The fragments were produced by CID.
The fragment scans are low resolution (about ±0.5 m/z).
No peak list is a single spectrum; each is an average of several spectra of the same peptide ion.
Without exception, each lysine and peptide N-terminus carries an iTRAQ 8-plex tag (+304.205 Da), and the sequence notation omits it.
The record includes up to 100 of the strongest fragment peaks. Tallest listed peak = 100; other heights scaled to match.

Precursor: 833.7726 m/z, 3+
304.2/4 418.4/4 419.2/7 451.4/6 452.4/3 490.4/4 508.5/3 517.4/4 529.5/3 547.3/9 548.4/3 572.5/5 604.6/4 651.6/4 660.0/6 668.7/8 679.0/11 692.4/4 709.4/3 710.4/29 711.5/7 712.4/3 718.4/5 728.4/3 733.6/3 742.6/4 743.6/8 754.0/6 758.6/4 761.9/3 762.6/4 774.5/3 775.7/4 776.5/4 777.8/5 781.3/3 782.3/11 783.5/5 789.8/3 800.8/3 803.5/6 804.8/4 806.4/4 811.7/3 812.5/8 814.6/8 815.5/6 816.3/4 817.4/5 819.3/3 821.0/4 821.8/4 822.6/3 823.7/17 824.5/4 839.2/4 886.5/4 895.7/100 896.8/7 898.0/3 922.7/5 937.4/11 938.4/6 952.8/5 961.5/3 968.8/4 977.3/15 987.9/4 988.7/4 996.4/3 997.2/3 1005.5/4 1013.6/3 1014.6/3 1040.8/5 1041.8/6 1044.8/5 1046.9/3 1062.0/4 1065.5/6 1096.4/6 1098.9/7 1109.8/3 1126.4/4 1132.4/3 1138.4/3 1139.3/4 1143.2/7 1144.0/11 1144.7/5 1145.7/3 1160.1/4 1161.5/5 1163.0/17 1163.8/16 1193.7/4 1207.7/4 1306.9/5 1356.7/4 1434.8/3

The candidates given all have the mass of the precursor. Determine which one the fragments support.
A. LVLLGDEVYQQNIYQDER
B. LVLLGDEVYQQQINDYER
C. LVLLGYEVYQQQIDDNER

A; LVLLGDEVYQQNIYQDER. The b and y ion matches total 20 for A, 16 for B and 7 for C.

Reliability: 0.99
Peak identities: 304.2: y2 | 418.4: b1 | 419.2: y3 | 517.4: b2 | 547.3: y4 | 548.4: y4 M+1 | 679.0: y10 2+ | 710.4: y5 | 711.5: y5 M+1 | 743.6: b4 | 782.3: b11 2+ | 823.7: y6 | 824.5: y6 M+1 | 895.7: b13 2+ | 937.4: y7 | 938.4: y7 M+1 | 977.3: b14 2+ | 1065.5: y8 | 1144.0: b8 | 1163.0: b17 2+ | 1193.7: y9 | 1306.9: b9 | 1356.7: y10 | 1434.8: b10